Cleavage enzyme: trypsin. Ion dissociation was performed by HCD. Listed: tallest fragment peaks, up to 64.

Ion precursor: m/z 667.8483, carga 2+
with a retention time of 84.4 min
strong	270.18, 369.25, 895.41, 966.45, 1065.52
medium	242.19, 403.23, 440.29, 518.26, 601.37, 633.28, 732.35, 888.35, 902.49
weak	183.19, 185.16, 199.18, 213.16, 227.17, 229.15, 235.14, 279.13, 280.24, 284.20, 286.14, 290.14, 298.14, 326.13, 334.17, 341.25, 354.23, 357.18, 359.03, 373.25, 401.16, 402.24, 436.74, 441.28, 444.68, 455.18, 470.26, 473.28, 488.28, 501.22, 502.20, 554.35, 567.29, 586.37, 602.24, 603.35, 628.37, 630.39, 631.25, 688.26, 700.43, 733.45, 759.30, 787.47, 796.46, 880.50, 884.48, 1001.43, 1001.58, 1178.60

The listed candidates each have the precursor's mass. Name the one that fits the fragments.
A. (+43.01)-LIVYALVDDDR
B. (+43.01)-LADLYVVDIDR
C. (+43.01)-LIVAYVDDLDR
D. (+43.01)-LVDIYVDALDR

Answer: C
Number of matched b and y ions: 8 for A, 4 for B, 13 for C and 3 for D.

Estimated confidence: 99%
Matched peaks:
- 185.16: int(IV-CO)
- 213.16: int(IV)
- 242.19: a2
- 270.18: b2
- 284.20: int(IVA)
- 290.14: y2
- 334.17: int(VAY)
- 341.25: a3
- 369.25: b3
- 403.23: y3
- 440.29: b4
- 518.26: y4
- 603.35: b5
- 633.28: y5
- 732.35: y6
- 895.41: y7
- 966.45: y8
- 1065.52: y9
- 1178.60: y10